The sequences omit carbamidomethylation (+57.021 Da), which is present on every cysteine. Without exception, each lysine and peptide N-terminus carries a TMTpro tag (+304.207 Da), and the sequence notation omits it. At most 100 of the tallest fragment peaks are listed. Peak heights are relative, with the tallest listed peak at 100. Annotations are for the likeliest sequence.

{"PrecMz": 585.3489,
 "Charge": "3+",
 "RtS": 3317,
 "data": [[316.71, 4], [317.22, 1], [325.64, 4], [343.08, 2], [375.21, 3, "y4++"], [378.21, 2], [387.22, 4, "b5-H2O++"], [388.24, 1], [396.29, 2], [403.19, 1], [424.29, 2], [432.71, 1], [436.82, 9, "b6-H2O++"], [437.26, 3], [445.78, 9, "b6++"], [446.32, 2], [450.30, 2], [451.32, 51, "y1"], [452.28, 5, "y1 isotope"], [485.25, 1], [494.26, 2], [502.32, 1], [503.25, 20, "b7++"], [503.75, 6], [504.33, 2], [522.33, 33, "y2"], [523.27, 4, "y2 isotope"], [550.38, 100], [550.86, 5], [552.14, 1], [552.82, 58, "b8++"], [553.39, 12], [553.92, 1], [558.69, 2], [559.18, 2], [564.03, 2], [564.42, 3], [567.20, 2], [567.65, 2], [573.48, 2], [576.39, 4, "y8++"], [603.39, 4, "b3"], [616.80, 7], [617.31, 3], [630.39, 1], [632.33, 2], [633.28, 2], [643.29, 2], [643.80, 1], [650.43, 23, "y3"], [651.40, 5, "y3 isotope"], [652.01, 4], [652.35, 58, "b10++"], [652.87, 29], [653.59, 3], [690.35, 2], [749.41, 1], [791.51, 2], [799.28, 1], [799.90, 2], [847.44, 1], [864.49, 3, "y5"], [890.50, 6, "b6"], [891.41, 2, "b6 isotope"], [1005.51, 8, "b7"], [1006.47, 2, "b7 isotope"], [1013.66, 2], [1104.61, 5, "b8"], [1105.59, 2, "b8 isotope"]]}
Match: AQVSTVDVQAK [firm]
Matched intensity: 57%
From protein: Putative lipoprotein (KY5_3401, A0A291Q9P6)
Position in protein: 244-254
Residues the ladder does not order: A1-V3, S4-V6

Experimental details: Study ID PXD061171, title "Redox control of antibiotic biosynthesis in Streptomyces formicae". In terms of species, the sample is from Streptomyces formicae. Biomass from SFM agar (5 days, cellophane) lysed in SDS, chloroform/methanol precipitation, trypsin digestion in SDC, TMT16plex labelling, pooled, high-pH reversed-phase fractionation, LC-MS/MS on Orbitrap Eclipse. The digest was prepared with trypsin. These are CID spectra acquired on Orbitrap Eclipse. Fragment tolerance: 0.5 m/z.